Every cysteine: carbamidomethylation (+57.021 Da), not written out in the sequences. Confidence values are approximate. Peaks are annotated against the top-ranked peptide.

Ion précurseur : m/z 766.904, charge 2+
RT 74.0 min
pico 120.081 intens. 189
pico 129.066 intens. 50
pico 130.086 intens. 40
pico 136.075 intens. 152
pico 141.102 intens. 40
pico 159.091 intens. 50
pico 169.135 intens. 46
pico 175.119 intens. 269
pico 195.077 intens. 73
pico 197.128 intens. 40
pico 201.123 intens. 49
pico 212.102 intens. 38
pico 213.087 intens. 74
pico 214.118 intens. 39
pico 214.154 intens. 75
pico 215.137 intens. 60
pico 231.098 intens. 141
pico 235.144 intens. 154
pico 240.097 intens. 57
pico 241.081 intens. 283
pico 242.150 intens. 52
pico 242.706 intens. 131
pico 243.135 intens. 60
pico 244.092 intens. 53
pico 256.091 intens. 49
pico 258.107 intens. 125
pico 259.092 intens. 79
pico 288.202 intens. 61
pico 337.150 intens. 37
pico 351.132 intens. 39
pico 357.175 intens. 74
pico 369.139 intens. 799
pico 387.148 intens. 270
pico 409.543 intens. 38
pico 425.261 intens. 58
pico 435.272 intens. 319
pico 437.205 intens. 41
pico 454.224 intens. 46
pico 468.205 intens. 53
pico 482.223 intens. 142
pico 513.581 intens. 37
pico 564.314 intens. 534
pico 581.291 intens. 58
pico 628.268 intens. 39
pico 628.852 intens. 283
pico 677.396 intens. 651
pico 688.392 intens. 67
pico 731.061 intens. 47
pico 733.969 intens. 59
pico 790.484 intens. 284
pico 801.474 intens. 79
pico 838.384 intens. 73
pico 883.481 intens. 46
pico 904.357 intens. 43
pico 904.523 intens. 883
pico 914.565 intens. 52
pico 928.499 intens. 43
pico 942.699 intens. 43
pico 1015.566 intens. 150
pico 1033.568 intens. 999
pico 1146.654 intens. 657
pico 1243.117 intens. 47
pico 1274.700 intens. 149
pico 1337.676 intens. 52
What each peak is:
y8: 1033.568
y7: 904.523
b3-H2O: 369.139
y9: 1146.654
y5: 677.396
y4: 564.314
y3: 435.272
y6: 790.484
b2-H2O: 241.081
y10-H2O++: 628.852
b3: 387.148
y1: 175.119
F immonium: 120.081
y8-H2O: 1015.566
y10: 1274.700
b4-H2O: 482.223
a2: 231.098
int(EQ): 258.107
b2: 259.092
int(QL-CO): 214.154
int(LEN): 357.175
b7-H2O: 838.384
y2: 288.202
int(LE): 243.135
int(LE-CO): 215.137
int(EQ-H2O): 240.097
int(EN): 244.092
int(QL): 242.150
Putative IDs:
- EEQLENLIEFIR, probability 0.99
Share of listed intensity explained: 79% | Bonds covered: 10 of 11 | From protein: Phosphomevalonate kinase (PMVK, Q15126)

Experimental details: Sample origin: Homo sapiens. Conditions of this sample: strain: HCA2-hTert; material: primary fibroblasts; genotype: wild type; treatment: heavy SILAC labeling (13C6 Arg, 13C6 Lys); time: 4 days of labeling; medium: SILAC MEM with 15% dialyzed FBS; setting: confluent quiescent culture; fraction: 3. Fragmentation was done with HCD.